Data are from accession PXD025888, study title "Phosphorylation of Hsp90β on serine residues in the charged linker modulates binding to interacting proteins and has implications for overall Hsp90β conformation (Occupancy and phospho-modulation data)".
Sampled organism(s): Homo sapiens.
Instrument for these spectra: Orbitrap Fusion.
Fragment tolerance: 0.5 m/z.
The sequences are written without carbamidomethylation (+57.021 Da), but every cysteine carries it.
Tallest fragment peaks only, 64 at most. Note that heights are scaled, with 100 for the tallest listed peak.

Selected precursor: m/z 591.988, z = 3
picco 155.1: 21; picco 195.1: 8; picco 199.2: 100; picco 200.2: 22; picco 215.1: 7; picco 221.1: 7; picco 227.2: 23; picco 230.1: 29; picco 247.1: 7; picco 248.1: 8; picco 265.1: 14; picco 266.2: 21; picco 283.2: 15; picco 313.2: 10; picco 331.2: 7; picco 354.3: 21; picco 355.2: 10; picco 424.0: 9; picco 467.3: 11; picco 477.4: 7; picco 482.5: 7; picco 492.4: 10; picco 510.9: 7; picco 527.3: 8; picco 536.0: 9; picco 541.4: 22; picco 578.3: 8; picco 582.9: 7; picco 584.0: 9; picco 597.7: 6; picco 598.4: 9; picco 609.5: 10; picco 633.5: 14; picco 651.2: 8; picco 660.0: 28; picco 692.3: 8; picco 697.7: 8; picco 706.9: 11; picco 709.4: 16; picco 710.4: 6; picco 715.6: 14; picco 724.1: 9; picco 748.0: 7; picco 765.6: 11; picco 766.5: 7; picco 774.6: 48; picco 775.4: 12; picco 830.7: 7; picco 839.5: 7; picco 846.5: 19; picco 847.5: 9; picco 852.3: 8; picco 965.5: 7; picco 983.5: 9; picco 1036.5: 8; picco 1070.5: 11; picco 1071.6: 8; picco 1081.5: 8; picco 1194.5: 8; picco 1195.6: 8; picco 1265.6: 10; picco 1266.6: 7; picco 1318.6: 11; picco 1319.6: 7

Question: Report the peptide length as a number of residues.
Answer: Residue count: 15.

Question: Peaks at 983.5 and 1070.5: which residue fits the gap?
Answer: The spacing of 87.0 matches serine (S), whose residue mass is 87.0.

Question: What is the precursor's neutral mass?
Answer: 1772.942 Da = 3 × (m/z − 1.00728).

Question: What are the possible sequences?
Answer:
* LITQTFSHHNQLAQK(+8)	0.99

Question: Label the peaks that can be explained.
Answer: y1 155.1 | a2 199.2 | b2 227.2 | y2-H2O 265.1 | y2-NH3 266.2 | y2 283.2 | y3 354.3 | y7++ 424.0 | y4 467.3 | y8++ 492.4 | y9++ 536.0 | y5-NH3 578.3 | y10++ 609.5 | y11++ 660.0 | y6 709.4 | y6 isotope 710.4 | y12++ 724.1 | y13-H2O++ 765.6 | y13++ 774.6 | y7 846.5 | y7 isotope 847.5 | y8 983.5 | y9 1070.5 | y9 isotope 1071.6 | y11 1318.6 | y11 isotope 1319.6

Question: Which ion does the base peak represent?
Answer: The peak at m/z 199.2 is a2: the first 2 residues (LI), charge 1+, minus CO.

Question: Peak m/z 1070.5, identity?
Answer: m/z 1070.5 is due to y9, that is, the last 9 residues (SHHNQLAQK), charge 1+.

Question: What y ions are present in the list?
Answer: y1, y2, y3, y4, y6, y7, y8, y9, y10, y11, y12 and y13.

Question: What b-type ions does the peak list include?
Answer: b2.